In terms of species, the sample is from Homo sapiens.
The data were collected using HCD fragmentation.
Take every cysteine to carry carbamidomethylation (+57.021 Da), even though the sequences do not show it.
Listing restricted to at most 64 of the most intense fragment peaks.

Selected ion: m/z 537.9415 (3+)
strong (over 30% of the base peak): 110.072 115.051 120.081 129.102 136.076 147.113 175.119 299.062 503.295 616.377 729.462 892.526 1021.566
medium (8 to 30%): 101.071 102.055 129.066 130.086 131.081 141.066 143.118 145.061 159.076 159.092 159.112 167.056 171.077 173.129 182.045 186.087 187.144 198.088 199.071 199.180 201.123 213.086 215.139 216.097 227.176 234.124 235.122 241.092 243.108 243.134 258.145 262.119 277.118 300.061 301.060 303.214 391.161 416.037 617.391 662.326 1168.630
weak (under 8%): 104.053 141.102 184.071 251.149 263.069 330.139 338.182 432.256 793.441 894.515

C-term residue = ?
Arginine, R.

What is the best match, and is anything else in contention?
[+43.0058]-ASGANFEYIIAEKR
Est. probability: 99%

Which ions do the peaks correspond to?
101.071: GA-CO internal; 102.055: Imm-E; 115.051: b1; 120.081: Imm-F; 129.066: GA internal; 136.076: Imm-Y; 145.061: SG internal; 175.119: y1; 184.071: b2-H2O; 186.087: AN internal; 198.088: SGA-H2O internal; 199.180: II-CO internal; 216.097: SGA internal; 227.176: II internal; 234.124: NF-CO internal; 241.092: b3-H2O; 243.108: GAN internal; 258.145: EK internal; 262.119: NF internal; 277.118: FE internal; 303.214: y2; 330.139: b4; 391.161: NFE internal; 432.256: y3; 503.295: y4; 616.377: y5; 729.462: y6; 892.526: y7; 1021.566: y8; 1168.630: y9

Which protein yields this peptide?
Enoyl-CoA hydratase, mitochondrial (ECHS1, P30084), residues 28 to 41.

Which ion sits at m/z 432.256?
m/z 432.256 is y3: the last 3 residues (EKR), charge 1+.

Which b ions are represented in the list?
b1 and b4.

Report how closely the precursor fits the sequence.
From the calculated m/z, 537.9424, an error of -1.6 ppm follows.